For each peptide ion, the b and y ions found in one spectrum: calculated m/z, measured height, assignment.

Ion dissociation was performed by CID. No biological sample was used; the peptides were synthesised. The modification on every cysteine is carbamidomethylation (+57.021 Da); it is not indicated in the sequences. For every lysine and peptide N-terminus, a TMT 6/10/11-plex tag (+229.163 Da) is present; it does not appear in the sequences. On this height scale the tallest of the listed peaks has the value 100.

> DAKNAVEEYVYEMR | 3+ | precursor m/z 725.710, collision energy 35
306.159 32 y2
345.197 46 b1
387.250 5 b3^2+
416.234 14 b2
430.702 4 y6^2+
435.202 4 y3
444.271 16 b4^2+
479.790 34 b5^2+
495.223 3 y7^2+
529.324 38 b6^2+
559.745 43 y8^2+
593.845 42 b7^2+
598.265 11 y4
609.279 8 y9^2+
644.798 18 y10^2+
658.367 100 b8^2+
697.334 35 y5
701.819 6 y11^2+
739.898 84 b9^2+
773.492 4 b3
789.432 85 b10^2+
860.397 22 y6
870.964 16 b11^2+
880.448 8 y12^2+
887.535 19 b4
915.966 62 y13^2+
935.485 92 b12^2+
958.572 4 b5
989.440 15 y7
1001.006 35 b13^2+
1057.641 4 b6
1118.482 22 y8
1186.683 1 b7
1217.551 8 y9
1288.588 5 y10
1402.631 3 y11
1478.789 1 b9

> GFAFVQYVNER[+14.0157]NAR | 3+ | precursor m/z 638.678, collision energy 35
246.156 2 y2
265.662 9 y4^2+
287.192 1 b1
330.183 3 y5^2+
360.199 4 y3
387.204 1 y6^2+
434.260 4 b2
436.738 2 y7^2+
505.297 13 b3
518.270 4 y8^2+
530.316 5 y4
582.299 5 y9^2+
631.834 2 y10^2+
652.366 34 b4
659.358 3 y5
705.368 5 y11^2+
740.886 7 y12^2+
751.434 16 b5
773.401 3 y6
777.917 7 b11^2+
814.421 5 y13^2+
834.938 9 b12^2+
870.457 31 b13^2+
872.470 4 y7
879.493 100 b6
1042.556 6 b7
1141.624 1 b8
1255.667 1 b9
1384.710 3 b10

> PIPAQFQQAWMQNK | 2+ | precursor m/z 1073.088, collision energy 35
327.223 1 b1
376.276 16 y1
440.307 54 b2
490.319 11 y2
537.360 1 b3
608.397 8 b4
618.377 16 y3
705.364 2 y9^2+
736.456 18 b5
749.418 30 y4
769.393 1 y10^2+
804.911 2 y11^2+
853.438 8 y12^2+
883.524 14 b6
909.980 1 y13^2+
935.497 36 y5
1006.534 30 y6
1011.582 20 b7
1134.593 17 y7
1139.641 17 b8
1210.678 23 b9
1262.651 15 y8
1396.757 17 b10
1409.720 21 y9
1527.798 11 b11
1537.778 9 y10
1608.815 4 y11
1655.857 8 b12
1705.868 100 y12
1769.900 9 b13
1818.952 3 y13